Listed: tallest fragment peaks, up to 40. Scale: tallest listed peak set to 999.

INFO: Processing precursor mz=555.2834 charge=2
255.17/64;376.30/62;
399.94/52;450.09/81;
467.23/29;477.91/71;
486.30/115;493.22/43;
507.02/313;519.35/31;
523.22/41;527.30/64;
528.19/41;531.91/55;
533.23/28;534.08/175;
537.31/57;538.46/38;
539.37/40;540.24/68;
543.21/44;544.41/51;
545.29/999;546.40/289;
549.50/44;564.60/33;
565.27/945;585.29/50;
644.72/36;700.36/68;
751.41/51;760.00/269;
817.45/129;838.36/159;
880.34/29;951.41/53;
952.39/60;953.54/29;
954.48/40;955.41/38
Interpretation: (tmt)-GYDWSPR [high]
Precursor mass error: +1.6 ppm; Backbone bonds with an ion: 4 of 6; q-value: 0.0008; Protein: Carbohydrate sulfotransferase 12 (CHST12, Q9NRB3); Taxon: Homo sapiens; Stretches of unproven order: G1-Y2, P6-R7
Identified fragments: [(255.17, "y2-NH3+"), (450.09, "b2+"), (527.30, "y4-H2O+"), (537.31, "a3+"), (545.29, "y4+"), (565.27, "b3+"), (751.41, "b4+"), (838.36, "b5+")]

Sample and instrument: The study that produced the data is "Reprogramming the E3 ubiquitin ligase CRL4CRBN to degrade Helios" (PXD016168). The analysed material came from Homo sapiens. Sample conditions: run type: fraction series; strain: Jurkat; material: cells; health: T-cell acute lymphoblastic leukemia cell line; time: 4 hours; tmt channels: vehicle (DMSO) x3, ALV1 1 µM, ALV2 1 µM; fraction: 6. Enzyme: trypsin. The peptide ions were fragmented by CID; the mass spectrometer was Orbitrap Fusion Lumos. Fragment m/z values are accurate only to about 0.5.